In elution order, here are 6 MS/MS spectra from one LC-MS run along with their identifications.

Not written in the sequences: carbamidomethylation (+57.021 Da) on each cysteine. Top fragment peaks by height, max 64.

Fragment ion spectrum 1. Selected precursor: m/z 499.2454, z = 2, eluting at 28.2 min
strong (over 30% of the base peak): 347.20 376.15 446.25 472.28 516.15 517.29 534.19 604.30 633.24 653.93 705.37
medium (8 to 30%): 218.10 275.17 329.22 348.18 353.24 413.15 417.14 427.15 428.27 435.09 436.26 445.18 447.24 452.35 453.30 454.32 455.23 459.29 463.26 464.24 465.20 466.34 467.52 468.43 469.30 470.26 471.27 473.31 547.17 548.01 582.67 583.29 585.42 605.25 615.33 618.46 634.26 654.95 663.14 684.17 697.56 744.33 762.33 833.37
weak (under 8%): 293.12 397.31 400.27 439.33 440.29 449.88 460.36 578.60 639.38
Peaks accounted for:
m/z 218.10: y_2 +AK
m/z 347.20: y_3 +E
m/z 446.25: y_4 +V
m/z 517.29: y_5 +A
m/z 604.30: y_6 +S
m/z 705.37: y_7 +T
m/z 353.24: y_7^2
m/z 293.12: b_2 +EY
m/z 329.22: y_3-H2O
m/z 275.17: b_2-H2O
m/z 376.15: b_3-H2O
m/z 463.26: b_4-H2O
m/z 534.19: b_5-H2O
m/z 633.24: b_6-H2O
m/z 762.33: b_7-H2O
m/z 833.37: b_8-H2O
m/z 447.24: y_4 13C
m/z 605.25: y_6 13C
m/z 634.26: b_6-H2O 13C
Call: EYTSAVEAK
Reliability: 99%
Precursor mass error: -0.1 ppm
Backbone bonds with an ion: 6 of 8

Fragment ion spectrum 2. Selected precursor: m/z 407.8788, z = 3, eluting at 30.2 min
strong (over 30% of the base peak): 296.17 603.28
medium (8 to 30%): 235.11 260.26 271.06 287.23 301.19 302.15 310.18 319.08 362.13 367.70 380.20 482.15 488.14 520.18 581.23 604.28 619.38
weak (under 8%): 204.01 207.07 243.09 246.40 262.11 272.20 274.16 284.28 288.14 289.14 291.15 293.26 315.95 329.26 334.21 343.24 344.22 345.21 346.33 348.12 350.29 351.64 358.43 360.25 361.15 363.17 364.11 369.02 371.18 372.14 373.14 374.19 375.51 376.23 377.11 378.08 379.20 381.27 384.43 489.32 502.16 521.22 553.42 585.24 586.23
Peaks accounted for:
m/z 260.26: y_2 +LK
m/z 488.14: y_4 +NN
m/z 603.28: y_5 +D
m/z 520.18: b_4
m/z 619.38: b_5 +V
m/z 310.18: b_5^2
m/z 367.70: b_6^2 +D
m/z 482.15: b_8^2 +NN
m/z 301.19: b_5-H2O^2
m/z 489.32: y_4 13C
m/z 521.22: b_4 13C
m/z 604.28: y_5 13C
Call: FRDTVDNNLK
Reliability: 99%
Precursor mass error: -0.3 ppm
Backbone bonds with an ion: 4 of 9

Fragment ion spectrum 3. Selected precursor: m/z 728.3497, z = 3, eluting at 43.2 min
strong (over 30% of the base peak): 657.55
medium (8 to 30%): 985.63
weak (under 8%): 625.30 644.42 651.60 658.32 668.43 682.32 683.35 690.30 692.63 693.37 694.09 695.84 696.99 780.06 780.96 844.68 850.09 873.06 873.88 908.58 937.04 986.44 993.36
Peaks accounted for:
m/z 780.06: y_18^2
m/z 873.06: y_20^2 +GE
m/z 937.04: y_22^2 +GA
m/z 985.63: y_23^2 +P
m/z 657.55: y_23^3
Call: GGVPGAGEGGSAGGAGFHGAFPGGVR
Reliability: 90%
Precursor mass error: -1.4 ppm
Backbone bonds with an ion: 4 of 25

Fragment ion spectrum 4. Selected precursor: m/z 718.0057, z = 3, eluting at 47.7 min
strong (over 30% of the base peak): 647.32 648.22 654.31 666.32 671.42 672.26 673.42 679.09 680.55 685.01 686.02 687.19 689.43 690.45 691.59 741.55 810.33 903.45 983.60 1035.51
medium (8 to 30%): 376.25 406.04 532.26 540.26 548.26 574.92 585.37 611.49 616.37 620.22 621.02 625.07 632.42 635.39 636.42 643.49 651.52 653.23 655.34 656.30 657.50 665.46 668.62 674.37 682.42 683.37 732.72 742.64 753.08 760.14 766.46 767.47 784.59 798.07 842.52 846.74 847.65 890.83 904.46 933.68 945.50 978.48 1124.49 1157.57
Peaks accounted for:
m/z 647.32: y_7
m/z 810.33: y_8 +Y
m/z 620.22: y_12^2
m/z 685.01: y_13^2 +E
m/z 741.55: y_14^2 +I
m/z 798.07: y_15^2 +I
m/z 890.83: y_17^2 +NA
m/z 983.60: y_19^2 +VS
m/z 671.42: b_7
m/z 784.59: b_8 +I
m/z 532.26: y_6-H2O
m/z 540.26: b_6-H2O
m/z 766.46: b_8-H2O
m/z 648.22: y_7 13C
Call: SVVSNAIIEQGDEYPDSGGSK
Reliability: 90%
Precursor mass error: -0.7 ppm
Backbone bonds with an ion: 8 of 20

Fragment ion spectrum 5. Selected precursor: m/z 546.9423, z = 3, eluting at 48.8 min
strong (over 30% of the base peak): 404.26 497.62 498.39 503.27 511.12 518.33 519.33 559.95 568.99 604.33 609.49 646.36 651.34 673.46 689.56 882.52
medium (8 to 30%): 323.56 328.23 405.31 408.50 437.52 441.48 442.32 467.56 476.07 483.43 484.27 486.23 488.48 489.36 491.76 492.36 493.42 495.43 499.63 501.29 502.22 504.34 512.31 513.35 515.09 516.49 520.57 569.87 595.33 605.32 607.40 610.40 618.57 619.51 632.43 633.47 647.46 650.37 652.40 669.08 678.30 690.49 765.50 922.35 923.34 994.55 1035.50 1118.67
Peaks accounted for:
m/z 404.26: y_3 +TQR
m/z 503.27: y_4 +V
m/z 604.33: y_5 +T
m/z 922.35: b_8
m/z 1035.50: b_9 +L
m/z 518.33: b_9^2
m/z 568.99: b_10^2 +T
m/z 618.57: b_11^2 +V
m/z 669.08: b_12^2 +T
m/z 486.23: y_4-NH3
m/z 559.95: b_10-H2O^2
m/z 609.49: b_11-H2O^2
m/z 405.31: y_3 13C
m/z 504.34: y_4 13C
m/z 605.32: y_5 13C
m/z 923.34: b_8 13C
Call: FPYQSPSDLTVTQR
Reliability: 90%
Precursor mass error: +0.1 ppm
Backbone bonds with an ion: 5 of 13

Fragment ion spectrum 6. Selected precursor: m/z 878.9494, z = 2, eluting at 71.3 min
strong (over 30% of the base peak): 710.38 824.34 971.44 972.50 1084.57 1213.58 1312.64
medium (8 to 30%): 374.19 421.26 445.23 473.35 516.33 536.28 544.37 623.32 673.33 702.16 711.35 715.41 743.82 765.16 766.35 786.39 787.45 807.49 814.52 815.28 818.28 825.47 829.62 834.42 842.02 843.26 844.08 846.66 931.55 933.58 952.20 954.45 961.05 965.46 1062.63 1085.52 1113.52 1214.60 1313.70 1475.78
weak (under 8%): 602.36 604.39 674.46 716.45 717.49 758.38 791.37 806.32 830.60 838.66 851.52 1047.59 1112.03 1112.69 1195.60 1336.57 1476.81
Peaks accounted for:
m/z 421.26: y_3 +VFR
m/z 536.28: y_4 +D
m/z 623.32: y_5 +S
m/z 710.38: y_6 +S
m/z 824.34: y_7 +N
m/z 971.44: y_8 +F
m/z 1084.57: y_9 +L
m/z 1213.58: y_10 +E
m/z 1312.64: y_11 +V
m/z 1475.78: y_12 +Y
m/z 445.23: b_4
m/z 544.37: b_5 +V
m/z 673.33: b_6 +E
m/z 786.39: b_7 +L
m/z 933.58: b_8 +F
m/z 1047.59: b_9 +N
m/z 1336.57: b_12 +SSD
m/z 806.32: y_7-H2O
m/z 954.45: y_8-NH3
m/z 1195.60: y_10-H2O
m/z 516.33: a_5
m/z 758.38: a_7
m/z 674.46: b_6 13C
m/z 711.35: y_6 13C
m/z 787.45: b_7 13C
m/z 825.47: y_7 13C
m/z 972.50: y_8 13C
m/z 1085.52: y_9 13C
m/z 1214.60: y_10 13C
m/z 1313.70: y_11 13C
m/z 1476.81: y_12 13C
Call: APLYVELFNSSDVFR
Reliability: 99%
Precursor mass error: +0.6 ppm
Backbone bonds with an ion: 10 of 14

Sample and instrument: The sample was sourced from Trypanosoma cruzi Dm28c. The study looks for protein interactors of the mRNA export factors TcSub2 and TceIF4AIII in Trypanosoma cruzi, to find new parts of the trypanosome mRNA maturation and export machinery. Each bait purification is paired with a wild-type control purification. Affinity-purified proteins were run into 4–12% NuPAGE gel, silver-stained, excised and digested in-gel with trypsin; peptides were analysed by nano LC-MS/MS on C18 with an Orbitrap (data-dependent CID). Recorded for this sample: strain: Dm28c; genotype: wild type. Digestion of the proteins employed trypsin. Spectra were acquired on LTQ Orbitrap XL ETD. Fragment m/z values are accurate only to about 0.5.